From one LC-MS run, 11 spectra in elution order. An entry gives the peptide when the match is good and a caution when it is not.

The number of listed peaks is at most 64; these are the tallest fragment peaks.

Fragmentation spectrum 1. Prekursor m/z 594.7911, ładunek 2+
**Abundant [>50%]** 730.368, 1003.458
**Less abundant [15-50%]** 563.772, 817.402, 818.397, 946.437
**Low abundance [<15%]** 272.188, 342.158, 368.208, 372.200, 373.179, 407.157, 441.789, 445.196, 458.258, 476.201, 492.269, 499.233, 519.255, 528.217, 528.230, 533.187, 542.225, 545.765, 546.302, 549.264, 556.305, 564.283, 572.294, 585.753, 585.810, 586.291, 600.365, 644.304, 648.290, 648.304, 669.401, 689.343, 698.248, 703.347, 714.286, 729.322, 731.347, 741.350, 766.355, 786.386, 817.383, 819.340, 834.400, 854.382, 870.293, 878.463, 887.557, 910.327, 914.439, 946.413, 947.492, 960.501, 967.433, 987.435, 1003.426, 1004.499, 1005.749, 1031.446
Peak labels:
458.258,y3
730.368,y6
817.402,y7
946.437,y8
1003.458,y9
644.304,b6
731.347,b7
499.233,b9-NH3^2+
586.291,p-NH3^2+
Suggested sequence: [+57.0215]-KGESGQSWPR (0.55) / K[+57.0215]GESGQSWPR (0.30)

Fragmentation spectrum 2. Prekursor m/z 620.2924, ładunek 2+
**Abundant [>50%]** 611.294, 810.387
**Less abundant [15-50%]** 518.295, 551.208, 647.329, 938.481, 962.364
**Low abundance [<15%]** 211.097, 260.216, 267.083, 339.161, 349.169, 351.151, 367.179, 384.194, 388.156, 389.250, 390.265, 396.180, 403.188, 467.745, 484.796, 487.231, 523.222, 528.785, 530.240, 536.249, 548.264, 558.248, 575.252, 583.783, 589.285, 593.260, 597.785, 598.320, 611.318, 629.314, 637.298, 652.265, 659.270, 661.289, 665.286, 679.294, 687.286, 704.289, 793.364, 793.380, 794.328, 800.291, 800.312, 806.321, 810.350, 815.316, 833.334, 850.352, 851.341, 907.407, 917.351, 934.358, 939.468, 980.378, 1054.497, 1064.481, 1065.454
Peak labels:
647.329,y5
810.387,y6
938.481,y7
593.260,b4
851.341,b6
980.378,b7
629.314,y5-H2O
793.364,y6-NH3
575.252,b4-H2O
704.289,b5-H2O
833.334,b6-H2O
962.364,b7-H2O
611.294,p-H2O^2+
Suggested sequence: [+57.0215]-EDKYEEEIK (0.60) / ED[+57.0215]KYEEEIK (0.10) / E[+57.0215]DKYEEEIK (0.05) / none of these (0.25)

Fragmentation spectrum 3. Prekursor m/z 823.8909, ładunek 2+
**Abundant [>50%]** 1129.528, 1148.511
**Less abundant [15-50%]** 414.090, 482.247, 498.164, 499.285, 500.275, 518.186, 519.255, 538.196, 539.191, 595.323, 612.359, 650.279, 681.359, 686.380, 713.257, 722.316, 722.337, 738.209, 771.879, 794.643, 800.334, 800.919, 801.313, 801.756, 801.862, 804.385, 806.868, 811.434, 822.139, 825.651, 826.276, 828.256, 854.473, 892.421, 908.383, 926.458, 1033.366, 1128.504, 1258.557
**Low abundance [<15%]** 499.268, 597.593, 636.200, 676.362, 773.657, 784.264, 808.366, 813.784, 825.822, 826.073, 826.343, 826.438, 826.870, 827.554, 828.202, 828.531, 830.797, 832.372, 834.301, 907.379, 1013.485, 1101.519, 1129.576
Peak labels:
519.255,y4
907.379,y8
1148.511,y10
499.268,b4
811.434,b7
926.458,b8
1013.485,b9
1128.504,b10
595.323,b5-NH3
Suggested sequence: RLGD[+57.0215]LQADSDESQR (0.15) / [+57.0215]-RLGDLQADSDESQR (0.15) / none of these (0.70)

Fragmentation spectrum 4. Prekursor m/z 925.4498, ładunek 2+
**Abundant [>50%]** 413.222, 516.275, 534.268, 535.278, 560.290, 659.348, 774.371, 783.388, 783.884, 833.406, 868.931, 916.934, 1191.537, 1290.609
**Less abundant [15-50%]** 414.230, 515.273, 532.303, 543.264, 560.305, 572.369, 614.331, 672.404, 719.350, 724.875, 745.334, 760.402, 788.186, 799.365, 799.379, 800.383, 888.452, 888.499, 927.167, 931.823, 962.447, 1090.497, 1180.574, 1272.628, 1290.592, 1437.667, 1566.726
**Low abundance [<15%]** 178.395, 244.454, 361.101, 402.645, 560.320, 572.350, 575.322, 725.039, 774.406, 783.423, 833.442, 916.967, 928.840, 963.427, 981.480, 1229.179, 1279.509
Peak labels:
534.268,y5
799.379,y7
962.447,y8
1090.497,y9
1191.537,y10
1290.609,y11
1437.667,y12
719.350,y12^2+
783.388,y13^2+
413.222,b4
560.290,b5
659.348,b6
760.402,b7
888.452,b8
774.371,b14^2+
1272.628,y11-H2O
543.264,b5-NH3
916.934,p-NH3^2+
783.884,y13^2+ M+1
Suggested sequence: [+57.0215]-GAVQFVTQYQHSSGQR (0.60) / none of these (0.40)

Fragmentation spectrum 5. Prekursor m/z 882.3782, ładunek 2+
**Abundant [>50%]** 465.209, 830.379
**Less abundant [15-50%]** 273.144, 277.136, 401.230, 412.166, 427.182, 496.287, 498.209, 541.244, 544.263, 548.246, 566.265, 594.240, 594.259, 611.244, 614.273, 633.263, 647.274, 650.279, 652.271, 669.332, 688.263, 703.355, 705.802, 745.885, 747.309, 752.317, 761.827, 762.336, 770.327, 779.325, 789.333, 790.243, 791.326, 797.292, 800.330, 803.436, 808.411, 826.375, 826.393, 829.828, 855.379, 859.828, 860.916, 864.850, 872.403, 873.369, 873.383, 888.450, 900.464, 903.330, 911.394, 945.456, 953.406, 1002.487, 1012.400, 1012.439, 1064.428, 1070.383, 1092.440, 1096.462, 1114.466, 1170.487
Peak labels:
826.375,y6
1012.439,y8
650.279,y11^2+
594.240,b5
498.209,y8-NH3^2+
1096.462,y9-NH3
548.246,y9-H2O^2+
705.802,y12-H2O^2+
779.325,y13-H2O^2+
791.326,b8-H2O
873.369,p-H2O^2+
Suggested sequence: TSFEEGTGEC[+57.0215]E[+57.0215]VFSK (0.35) / none of these (0.65)

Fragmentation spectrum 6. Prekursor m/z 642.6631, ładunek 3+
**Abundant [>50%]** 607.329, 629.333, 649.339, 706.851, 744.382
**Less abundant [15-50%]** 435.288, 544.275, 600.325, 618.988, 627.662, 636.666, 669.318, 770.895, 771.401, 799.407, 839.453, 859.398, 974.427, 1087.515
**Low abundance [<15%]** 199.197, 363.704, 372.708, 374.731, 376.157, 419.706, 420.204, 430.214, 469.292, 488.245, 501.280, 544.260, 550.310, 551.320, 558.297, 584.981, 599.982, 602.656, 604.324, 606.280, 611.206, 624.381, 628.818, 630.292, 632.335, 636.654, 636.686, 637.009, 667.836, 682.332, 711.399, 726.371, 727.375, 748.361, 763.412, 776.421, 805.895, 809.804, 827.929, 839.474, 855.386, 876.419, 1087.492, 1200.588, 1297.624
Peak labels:
607.329,y5
744.382,y6
859.398,y7
430.214,y7^2+
974.427,y8
1087.515,y9
544.260,y9^2+
1200.588,y10
649.339,y11^2+
706.851,y12^2+
770.895,y13^2+
629.333,b6
726.371,b7
839.453,b8
876.419,b16^2+
636.654,p-H2O^3+
771.401,y13^2+ M+1
Suggested sequence: [+57.0215]-AGSLKDPLLDDHGDFIR (0.50) / AGSLK[+57.0215]DPLLDDHGDFIR (0.05) / none of these (0.45)

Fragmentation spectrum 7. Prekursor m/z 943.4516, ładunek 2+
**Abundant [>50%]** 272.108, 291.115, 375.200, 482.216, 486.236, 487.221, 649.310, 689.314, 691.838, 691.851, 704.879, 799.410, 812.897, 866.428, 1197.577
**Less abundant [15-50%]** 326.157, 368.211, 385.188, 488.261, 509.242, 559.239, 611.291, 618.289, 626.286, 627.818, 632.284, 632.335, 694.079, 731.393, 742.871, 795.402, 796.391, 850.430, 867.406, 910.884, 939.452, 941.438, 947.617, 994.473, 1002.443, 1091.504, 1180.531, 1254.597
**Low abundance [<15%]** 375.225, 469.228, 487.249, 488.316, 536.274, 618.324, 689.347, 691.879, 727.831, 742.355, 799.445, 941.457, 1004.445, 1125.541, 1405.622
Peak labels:
632.335,y5
795.402,y6
866.428,y7
1197.577,y10
1254.597,y11
691.838,y12^2+
742.355,y13^2+
632.284,b6
689.314,b7
1091.504,b11
1180.531,y10-NH3
1002.443,b10-H2O
Suggested sequence: DSSITQGPSFAYGE[+57.0215]LEK (0.20) / DSSITQGPSFAYGELE[+57.0215]K (0.20) / none of these (0.60)

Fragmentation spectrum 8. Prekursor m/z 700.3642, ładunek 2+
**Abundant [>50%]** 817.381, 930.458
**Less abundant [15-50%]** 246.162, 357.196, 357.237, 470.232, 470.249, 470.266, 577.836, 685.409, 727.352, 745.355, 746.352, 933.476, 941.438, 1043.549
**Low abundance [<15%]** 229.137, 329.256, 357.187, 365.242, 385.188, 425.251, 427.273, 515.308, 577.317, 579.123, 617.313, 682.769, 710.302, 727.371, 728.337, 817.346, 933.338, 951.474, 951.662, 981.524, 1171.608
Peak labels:
470.232,y3
617.313,y4
746.352,y5
817.381,y6
930.458,y7
1043.549,y8
1171.608,y9
470.266,b4
728.337,y5-H2O
Suggested sequence: DLQILAEFH[+57.0215]EK (0.55) / DLQILAEFHE[+57.0215]K (0.20) / none of these (0.25)

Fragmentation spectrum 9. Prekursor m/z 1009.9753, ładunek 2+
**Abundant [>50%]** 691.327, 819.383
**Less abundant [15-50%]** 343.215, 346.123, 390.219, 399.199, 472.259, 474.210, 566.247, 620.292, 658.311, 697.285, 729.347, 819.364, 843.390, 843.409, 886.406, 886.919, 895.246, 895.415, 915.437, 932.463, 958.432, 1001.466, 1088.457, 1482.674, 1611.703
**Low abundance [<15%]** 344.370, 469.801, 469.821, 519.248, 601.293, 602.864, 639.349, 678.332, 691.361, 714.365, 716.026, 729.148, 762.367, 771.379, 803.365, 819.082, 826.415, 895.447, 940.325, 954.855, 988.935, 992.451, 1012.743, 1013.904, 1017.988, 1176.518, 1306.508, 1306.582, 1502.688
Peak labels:
519.248,y4
620.292,y5
691.327,y6
819.383,y7
932.463,y8
1176.518,y10
895.415,y15^2+
601.293,b5
714.365,b6
843.409,b7
958.432,b8
915.437,y8-NH3
886.406,y15-H2O^2+
886.919,y15-NH3^2+
1482.674,b13-H2O
1001.466,p-NH3^2+
Suggested sequence: TQLEELEDELQATED[+57.0215]AK (0.40) / TQLEELEDELQATE[+57.0215]DAK (0.30) / none of these (0.30)

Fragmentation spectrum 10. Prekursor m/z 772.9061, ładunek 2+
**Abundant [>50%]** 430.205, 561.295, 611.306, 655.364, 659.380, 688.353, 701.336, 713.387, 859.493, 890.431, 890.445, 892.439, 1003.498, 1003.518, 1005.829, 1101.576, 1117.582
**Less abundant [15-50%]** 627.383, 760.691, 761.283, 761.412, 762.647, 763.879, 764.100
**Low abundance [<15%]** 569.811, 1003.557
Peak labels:
561.295,y4
761.412,y6
890.445,y7
1003.518,y8
655.364,b6
Suggested sequence: AVEELLESLD[+57.0215]LEK (0.20) / AVEELLESLDLE[+57.0215]K (0.15) / none of these (0.65)

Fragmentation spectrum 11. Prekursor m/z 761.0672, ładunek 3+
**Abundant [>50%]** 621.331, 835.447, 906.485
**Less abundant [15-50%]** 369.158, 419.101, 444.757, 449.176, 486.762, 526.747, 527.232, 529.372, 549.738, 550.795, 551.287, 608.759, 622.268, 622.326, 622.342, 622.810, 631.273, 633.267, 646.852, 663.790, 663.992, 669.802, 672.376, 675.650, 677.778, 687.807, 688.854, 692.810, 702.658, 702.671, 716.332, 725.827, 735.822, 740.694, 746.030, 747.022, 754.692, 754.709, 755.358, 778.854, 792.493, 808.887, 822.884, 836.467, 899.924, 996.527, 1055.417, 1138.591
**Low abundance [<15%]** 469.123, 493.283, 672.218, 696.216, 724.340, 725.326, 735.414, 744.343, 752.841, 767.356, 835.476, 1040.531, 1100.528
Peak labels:
621.331,y7
835.447,y9
906.485,y10
646.852,y13-H2O^2+
622.810,b10-H2O^2+
Suggested sequence: [+57.0215]-TTSFQHLVQYLATIAGTSGTK (0.35) / none of these (0.65)

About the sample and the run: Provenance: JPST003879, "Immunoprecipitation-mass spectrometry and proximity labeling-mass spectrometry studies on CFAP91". Sample origin: Mus musculus. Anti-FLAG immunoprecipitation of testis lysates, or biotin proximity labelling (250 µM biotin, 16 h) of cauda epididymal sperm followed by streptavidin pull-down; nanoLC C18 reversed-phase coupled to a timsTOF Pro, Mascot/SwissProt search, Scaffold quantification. The proteins underwent trypsin digestion.